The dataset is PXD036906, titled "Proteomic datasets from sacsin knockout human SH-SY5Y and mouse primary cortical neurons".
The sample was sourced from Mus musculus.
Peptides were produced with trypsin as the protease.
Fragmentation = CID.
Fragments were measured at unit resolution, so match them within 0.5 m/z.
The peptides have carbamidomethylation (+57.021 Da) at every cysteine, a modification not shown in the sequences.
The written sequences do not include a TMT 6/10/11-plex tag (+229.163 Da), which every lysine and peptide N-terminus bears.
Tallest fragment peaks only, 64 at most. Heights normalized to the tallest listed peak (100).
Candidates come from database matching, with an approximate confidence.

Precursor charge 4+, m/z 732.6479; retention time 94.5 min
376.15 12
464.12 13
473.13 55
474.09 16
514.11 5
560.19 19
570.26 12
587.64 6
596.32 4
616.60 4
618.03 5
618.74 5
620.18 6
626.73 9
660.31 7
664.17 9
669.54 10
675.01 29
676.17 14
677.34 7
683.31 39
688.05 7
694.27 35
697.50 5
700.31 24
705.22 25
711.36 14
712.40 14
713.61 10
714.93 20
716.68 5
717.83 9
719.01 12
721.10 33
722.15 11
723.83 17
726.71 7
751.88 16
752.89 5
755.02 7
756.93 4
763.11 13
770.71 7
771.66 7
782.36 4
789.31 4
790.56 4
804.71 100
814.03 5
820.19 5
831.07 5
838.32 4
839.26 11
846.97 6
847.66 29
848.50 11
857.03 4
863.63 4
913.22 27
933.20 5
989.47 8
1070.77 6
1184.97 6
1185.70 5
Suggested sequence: DINPHIPQYISSVPWYIDPSK
Estimated confidence: fairly confident
Modified residues: only the fixed ones | Bonds covered: 3 of 20 | Taxon: Mus musculus | Precursor neutral mass: 2926.562 Da | Order not fixed by the main ion series: D1-V13, P14-D18, P19-S20
Peaks accounted for:
376.15,y1
560.19,y3
847.66,b13 2+
711.36,b10 2+ or y10 2+